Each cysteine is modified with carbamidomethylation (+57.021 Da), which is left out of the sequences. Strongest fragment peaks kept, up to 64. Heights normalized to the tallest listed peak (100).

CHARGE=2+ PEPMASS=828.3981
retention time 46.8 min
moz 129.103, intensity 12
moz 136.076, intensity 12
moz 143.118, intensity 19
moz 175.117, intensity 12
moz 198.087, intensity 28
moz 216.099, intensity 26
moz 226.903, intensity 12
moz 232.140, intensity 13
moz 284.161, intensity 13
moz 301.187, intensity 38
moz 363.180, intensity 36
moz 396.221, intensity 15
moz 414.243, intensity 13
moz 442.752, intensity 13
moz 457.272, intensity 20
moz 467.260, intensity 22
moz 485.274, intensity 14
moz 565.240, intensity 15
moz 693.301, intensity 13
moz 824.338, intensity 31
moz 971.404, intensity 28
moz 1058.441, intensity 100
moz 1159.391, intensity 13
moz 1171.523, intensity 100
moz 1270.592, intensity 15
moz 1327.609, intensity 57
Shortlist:
* ASGIGVISFMQSDMGR - 99%
Chemical formula: C69H114N20O23S2 | Theoretical neutral mass: 1654.7807 Da | Precursor mass error: +0.6 ppm | Matched intensity: 74% | From protein: Transmembrane protein 160 (TMEM160, Q9NX00) | Position in protein: 81-96 | Specificity: one end was not made by the enzyme | Order taken from the database: A1-G3, S12-D13
Fragment assignments:
* 1058.441 = y9
* 1171.523 = y10
* 1327.609 = y12
* 363.180 = y3
* 824.338 = y7
* 198.087 = b3-H2O
* 971.404 = y8
* 216.099 = b3
* 467.260 = b6-H2O
* 565.240 = y5
* 1270.592 = y11
* 485.274 = b6
* 693.301 = y6
* 232.140 = y2
* 175.117 = y1

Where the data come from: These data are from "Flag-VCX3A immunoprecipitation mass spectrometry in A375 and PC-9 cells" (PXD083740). This one is from Homo sapiens. Digestion enzyme: trypsin. Acquired on Q Exactive HF with HCD.